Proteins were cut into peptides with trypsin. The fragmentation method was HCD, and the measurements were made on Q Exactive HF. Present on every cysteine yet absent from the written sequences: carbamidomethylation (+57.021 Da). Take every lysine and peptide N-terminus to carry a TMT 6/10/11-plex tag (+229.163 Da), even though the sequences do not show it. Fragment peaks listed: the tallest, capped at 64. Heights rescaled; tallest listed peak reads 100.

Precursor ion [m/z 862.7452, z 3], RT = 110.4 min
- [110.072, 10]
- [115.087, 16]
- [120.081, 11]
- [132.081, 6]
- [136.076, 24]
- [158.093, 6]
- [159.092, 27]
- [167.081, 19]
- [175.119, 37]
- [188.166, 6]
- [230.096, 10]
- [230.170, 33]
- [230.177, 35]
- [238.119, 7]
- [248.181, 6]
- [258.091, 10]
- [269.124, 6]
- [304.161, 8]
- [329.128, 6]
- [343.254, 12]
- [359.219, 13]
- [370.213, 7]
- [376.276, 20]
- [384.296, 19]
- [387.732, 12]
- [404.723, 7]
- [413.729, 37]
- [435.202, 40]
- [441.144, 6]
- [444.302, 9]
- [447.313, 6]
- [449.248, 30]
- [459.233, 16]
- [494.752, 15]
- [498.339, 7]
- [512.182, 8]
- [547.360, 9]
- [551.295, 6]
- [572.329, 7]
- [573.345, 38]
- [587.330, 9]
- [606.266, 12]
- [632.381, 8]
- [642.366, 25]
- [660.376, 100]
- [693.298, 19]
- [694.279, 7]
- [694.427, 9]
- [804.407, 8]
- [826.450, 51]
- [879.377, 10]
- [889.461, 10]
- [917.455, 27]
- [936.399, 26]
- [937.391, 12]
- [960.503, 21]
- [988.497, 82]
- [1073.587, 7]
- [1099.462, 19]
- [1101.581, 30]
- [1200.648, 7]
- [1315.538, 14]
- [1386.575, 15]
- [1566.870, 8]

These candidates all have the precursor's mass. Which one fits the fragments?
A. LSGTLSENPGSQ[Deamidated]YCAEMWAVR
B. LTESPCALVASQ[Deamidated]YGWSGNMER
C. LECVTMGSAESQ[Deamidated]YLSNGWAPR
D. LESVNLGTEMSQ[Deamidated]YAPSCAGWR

B fits best.

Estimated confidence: very strong
Fragment assignments: 136.076 [Y immonium] | 158.093 [y(1)-NH3] | 159.092 [W immonium] | 175.119 [y(1)] | 230.096 [internal-PC-CO] | 230.170 [whole tag] | 258.091 [internal-PC] | 304.161 [y(2)] | 329.128 [internal-PCA] | 343.254 [b(1)] | 435.202 [y(3)] | 444.302 [b(2)] | 573.345 [b(3)] | 606.266 [y(5)] | 632.381 [a(4)] | 642.366 [b(4)-H2O] | 660.376 [b(4)] | 693.298 [y(6)] | 879.377 [y(7)] | 889.461 [a(6)] | 917.455 [b(6)] | 936.399 [y(8)] | 960.503 [a(7)] | 988.497 [b(7)] | 1073.587 [a(8)] | 1099.462 [y(9)] | 1101.581 [b(8)] | 1200.648 [b(9)] | 1315.538 [y(11)] | 1386.575 [y(12)]